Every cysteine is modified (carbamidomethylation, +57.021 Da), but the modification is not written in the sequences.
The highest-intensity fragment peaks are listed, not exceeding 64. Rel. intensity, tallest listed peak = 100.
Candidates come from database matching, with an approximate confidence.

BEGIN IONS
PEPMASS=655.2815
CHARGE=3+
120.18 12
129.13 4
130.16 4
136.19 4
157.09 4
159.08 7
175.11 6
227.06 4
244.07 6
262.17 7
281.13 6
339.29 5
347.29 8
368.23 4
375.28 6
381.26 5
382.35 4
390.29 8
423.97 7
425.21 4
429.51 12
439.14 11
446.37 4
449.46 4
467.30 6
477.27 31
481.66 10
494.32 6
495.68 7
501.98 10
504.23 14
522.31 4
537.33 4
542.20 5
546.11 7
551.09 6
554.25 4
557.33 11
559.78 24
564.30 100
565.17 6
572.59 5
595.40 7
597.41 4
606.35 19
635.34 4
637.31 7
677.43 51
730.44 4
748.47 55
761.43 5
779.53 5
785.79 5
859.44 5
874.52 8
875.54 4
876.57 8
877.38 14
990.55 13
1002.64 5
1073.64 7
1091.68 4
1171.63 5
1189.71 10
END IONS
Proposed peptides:
* WGPGS(ph)SVGS(ph)LQALSSSQR | 45%
* WGPGSS(ph)VGS(ph)LQALSSSQR | 40%
* WGPGS(ph)S(ph)VGSLQALSSSQR | 10%
Localization is not certain.
Species: Homo sapiens
Fragment matches (first sequence):
175.11,y1
244.07,b2
339.29,y6^2+
390.29,y3
439.14,b9-H3PO4^2+ or y8^2+
467.30,b5-H3PO4
477.27,y4
554.25,b6-H3PO4
559.78,b11-H3PO4^2+
564.30,y5
595.40,b12-H3PO4^2+
677.43,y6
730.44,y7-H2O
748.47,y7
859.44,y8-NH3
876.57,y8
877.38,b9-H3PO4
990.55,b10-H3PO4
1189.71,b12-H3PO4

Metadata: In terms of species, the sample is from Homo sapiens. Sample details: material: fresh frozen brain tissue; clinical group: glioblastoma multiforme. Spectrometer: Orbitrap Fusion Lumos. Fragments were measured at unit resolution, so match them within 0.5 m/z.